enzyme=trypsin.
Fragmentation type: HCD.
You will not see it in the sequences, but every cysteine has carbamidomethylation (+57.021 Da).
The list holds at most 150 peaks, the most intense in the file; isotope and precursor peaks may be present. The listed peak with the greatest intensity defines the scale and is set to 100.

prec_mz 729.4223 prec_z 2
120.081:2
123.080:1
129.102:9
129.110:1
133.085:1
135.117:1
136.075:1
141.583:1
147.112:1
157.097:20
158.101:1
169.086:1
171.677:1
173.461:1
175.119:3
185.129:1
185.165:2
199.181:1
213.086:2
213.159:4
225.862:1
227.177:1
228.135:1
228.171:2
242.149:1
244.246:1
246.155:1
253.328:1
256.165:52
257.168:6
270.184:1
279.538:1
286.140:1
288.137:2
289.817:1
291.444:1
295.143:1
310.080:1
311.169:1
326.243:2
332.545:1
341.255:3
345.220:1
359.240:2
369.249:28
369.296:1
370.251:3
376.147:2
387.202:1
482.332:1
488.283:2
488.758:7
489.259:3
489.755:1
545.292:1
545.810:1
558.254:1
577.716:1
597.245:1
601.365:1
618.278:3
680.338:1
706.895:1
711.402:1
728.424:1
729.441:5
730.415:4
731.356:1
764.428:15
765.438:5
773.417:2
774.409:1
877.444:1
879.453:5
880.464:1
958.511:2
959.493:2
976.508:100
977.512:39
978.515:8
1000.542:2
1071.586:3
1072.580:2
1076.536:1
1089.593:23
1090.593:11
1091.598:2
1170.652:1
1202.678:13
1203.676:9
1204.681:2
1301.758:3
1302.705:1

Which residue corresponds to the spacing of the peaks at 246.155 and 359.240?
Observed difference: 113.085. Matching residue: leucine or isoleucine (L/I). Residue mass: 113.084.

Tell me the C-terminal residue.
R, that is, arginine.

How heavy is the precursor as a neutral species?
1456.830 Da [(m/z − 1.00728) × 2].

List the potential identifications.
(carb)-IVILPDYLEIAR
Assignment confidence: 0.99

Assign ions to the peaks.
y8 at 976.508; b2 at 256.165; y8 iso1 at 977.512; b3 at 369.249; y9 at 1089.593; b1 at 157.097; y6 at 764.428; y10 at 1202.678; y9 iso1 at 1090.593; a1 at 129.102; y10 iso1 at 1203.676; y8 iso2 at 978.515; y8++ at 488.758; b2 iso1 at 257.168; y6 iso1 at 765.438; y7 at 879.453; internal VI at 213.159; b3 iso1 at 370.251; y9-H2O at 1071.586; y8++ iso1 at 489.259; a3 at 341.255; y1 at 175.119; internal PDYLE at 618.278; y3 at 359.240; y4 at 488.283; a2 at 228.171; internal PDY at 376.147; internal VI-CO at 185.165; y9 iso2 at 1091.598; y9-H2O iso1 at 1072.580; internal VIL at 326.243; y10 iso2 at 1204.681; internal PD at 213.086; internal IL-CO at 199.181; y5 at 601.365; internal PDYLEI at 731.356; y2 at 246.155; b1 iso1 at 158.101; b4 at 482.332; y7 iso1 at 880.464; internal IL at 227.177; immonium Y at 136.075; internal IA at 185.129

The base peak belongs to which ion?
You are looking at y8 at m/z 976.508, which corresponds to the last 8 residues (PDYLEIAR), charge 1+.

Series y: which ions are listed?
y1, y2, y3, y4, y5, y6, y7, y8, y9 and y10.